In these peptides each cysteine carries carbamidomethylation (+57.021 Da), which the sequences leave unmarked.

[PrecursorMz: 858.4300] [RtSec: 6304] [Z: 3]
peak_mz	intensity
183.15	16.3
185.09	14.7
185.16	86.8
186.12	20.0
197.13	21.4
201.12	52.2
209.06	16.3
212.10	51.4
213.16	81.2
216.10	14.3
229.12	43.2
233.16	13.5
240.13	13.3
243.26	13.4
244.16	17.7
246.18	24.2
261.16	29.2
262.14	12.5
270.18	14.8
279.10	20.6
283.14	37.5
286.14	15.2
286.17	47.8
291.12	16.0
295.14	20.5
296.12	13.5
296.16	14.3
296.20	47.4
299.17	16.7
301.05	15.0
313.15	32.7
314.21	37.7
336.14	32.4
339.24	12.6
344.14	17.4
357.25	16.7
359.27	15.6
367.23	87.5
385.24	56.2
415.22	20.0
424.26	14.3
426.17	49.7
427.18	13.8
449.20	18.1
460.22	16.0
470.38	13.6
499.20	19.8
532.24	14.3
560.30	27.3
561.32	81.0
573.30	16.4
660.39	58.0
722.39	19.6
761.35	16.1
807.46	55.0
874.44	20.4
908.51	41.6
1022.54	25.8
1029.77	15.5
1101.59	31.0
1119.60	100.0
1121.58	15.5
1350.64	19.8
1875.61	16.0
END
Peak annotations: a2+ 185.16; int DL-CO 201.12; int PN 212.10; b2+ 213.16; int NT 216.10; int DL 229.12; y2+ 246.18; int YD 279.10; int ITA 286.17; int PNT-H2O 295.14; b3-H2O+ 296.20; int PNT 313.15; b3+ 314.21; int GMF 336.14; int DLD 344.14; a4+ 357.25; y3+ 359.27; b4-H2O+ 367.23; b4+ 385.24; int VSDI 415.22; int FYD 426.17; int FVSD 449.20; int PNTF 460.22; int GMFY 499.20; y10++ 560.30; y5+ 561.32; y6+ 660.39; y7+ 807.46; y8+ 908.51; y9+ 1022.54; y10-H2O+ 1101.59; y10+ 1119.60
First choice: VITAIGMFYDLDDPNTFVSDIVK (secure)
Modified residues: none; Theoretical neutral mass: 2572.2771 Da; Error: -3.5 ppm; Organism: Nitrospira moscoviensis

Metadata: Sample: Nitrospira moscoviensis. Experimental condition: run type: fraction series; strain: M-1; genome: NZ_CP011801.1; material: cells; medium: NOB mineral salts medium with nitrite; setting: membrane bioreactor, steady state; extract: soluble protein fraction, high pH reversed-phase fractionated; fraction: high pH fraction 6. The digestion used trypsin. Analysis was carried out on Q Exactive.